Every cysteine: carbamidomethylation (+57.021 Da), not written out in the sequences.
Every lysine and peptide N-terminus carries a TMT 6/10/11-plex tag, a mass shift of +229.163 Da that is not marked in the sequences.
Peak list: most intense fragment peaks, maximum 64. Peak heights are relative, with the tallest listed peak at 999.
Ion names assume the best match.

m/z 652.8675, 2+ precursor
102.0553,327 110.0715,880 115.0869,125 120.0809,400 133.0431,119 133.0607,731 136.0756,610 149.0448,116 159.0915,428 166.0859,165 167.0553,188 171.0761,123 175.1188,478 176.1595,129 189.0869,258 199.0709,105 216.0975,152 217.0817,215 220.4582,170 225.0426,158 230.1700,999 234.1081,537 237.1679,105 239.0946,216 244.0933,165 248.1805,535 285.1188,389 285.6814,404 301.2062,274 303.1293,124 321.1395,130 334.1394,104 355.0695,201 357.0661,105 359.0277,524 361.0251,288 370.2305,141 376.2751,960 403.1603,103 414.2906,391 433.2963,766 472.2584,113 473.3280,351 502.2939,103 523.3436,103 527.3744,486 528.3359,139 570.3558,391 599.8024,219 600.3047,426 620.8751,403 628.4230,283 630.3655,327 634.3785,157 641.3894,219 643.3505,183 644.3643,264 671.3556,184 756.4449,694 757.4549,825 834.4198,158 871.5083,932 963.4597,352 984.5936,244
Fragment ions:
133.0607: y1 +N
234.1081: y2 +T
321.1395: y3 +S
301.2062: b1 +A
414.2906: b2 +L
527.3744: b3 +I
628.4230: b4 +T
871.5083: b6 +EN
984.5936: b7 +I
216.0975: y2-18
217.0817: y2-17
303.1293: y3-18
102.0553: imm(E)
230.1700: cleaved tag
Candidates, best first: {"ALITENISTN": "almost certain"}
Modifications: only the fixed ones
Chemical formula: C53[13C]4H98N13[15N]O20
Calculated mass: 1303.7186 Da
Precursor mass error: +1.4 ppm
Intensity explained: 28%
Bonds covered: 8 of 9
Peptide ends: one end was not made by the enzyme

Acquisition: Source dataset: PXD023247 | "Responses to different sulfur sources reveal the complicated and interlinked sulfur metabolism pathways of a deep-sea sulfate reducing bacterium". organism=Oceanidesulfovibrio marinus. Recorded for this sample: run type: fraction series; strain: CS1; material: cells. Enzyme: trypsin. Spectra were recorded on Q Exactive Plus using HCD fragmentation.